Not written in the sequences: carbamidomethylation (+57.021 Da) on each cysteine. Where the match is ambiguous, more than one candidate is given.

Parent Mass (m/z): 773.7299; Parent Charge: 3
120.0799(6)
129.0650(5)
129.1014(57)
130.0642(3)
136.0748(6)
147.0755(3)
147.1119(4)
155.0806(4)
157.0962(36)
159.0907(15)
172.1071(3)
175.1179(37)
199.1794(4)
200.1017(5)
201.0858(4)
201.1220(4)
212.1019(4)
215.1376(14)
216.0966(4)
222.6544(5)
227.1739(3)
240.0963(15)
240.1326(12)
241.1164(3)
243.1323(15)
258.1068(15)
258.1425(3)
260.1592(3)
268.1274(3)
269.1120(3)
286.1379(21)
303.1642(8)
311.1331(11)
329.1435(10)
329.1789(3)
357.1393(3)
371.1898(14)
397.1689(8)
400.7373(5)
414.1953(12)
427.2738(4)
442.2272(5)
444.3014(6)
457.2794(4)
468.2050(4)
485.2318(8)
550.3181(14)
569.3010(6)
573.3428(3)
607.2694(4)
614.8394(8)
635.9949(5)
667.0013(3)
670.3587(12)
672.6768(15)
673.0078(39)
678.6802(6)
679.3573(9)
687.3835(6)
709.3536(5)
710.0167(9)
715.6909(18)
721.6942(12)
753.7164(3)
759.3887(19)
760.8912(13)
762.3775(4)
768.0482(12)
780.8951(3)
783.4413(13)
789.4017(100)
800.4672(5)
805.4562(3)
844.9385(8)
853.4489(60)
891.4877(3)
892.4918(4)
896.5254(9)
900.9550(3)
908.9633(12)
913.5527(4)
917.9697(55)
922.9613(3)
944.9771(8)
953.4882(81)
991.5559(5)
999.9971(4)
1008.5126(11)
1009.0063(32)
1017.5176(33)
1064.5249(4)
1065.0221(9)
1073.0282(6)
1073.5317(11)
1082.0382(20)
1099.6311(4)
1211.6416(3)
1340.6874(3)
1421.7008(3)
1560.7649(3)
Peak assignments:
a1 129.1014
imm(Y) 136.0748
b1 157.0962
imm(W) 159.0907
int(QA-28) 172.1071
y1 175.1179
int(LL-28) 199.1794
int(QA) 200.1017
int(AE) 201.0858
int(EI-28) 215.1376
y3(2+) 222.6544
int(LL) 227.1739
int(EQ-18) 240.0963
int(EI) 243.1323
int(EQ) 258.1068
a2 258.1425
b2-18 268.1274
b2 286.1379
int(EQA-18) 311.1331
int(EQA) 329.1435
int(AEK) 329.1789
b3-17 397.1689
y6(2+) 400.7373
b3 414.1953
y3-17 427.2738
y3 444.3014
y7(2+) 457.2794
b4-17 468.2050
b4 485.2318
y8(2+) 550.3181
y4 573.3428
y9(2+) 614.8394
y15(3+) 635.9949
y5-17 670.3587
y16(3+) 678.6802
y10(2+) 679.3573
y5 687.3835
y17(3+) 721.6942
y11(2+) 760.8912
p-17(3+) 768.0482
y12-17(2+) 780.8951
y6-17 783.4413
y12(2+) 789.4017
y6 800.4672
y13-17(2+) 844.9385
y13(2+) 853.4489
y7-17 896.5254
y14-18(2+) 908.9633
y7 913.5527
y14(2+) 917.9697
y15-17(2+) 944.9771
y15(2+) 953.4882
y16-18(2+) 1008.5126
y16-17(2+) 1009.0063
y16(2+) 1017.5176
b17(2+) 1073.0282
y17-17(2+) 1073.5317
y17(2+) 1082.0382
y8 1099.6311
y9-17 1211.6416
y10-17 1340.6874
y12-17 1560.7649
Assignment: (+43.01)-LEQAEKGYEEWLLNEIRR, probability 99%
Mods: carbamylation on the N-terminus; Molecular formula: C102H159N29O33; Calculated mass: 2318.1655 Da; Error: +1.0 ppm; Backbone bonds with an ion: 16 of 17; Measured neutral mass: 2318.168 Da

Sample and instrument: Sample origin: Homo sapiens. Sample conditions: clinical group: histologically normal; time: fetal; material: heart; extract: basic reversed-phase peptide fractionation; method: basic reversed-phase fractionation, LTQ Orbitrap Elite; fraction: 04. Digestion was done with trypsin. Peptides were fragmented with HCD.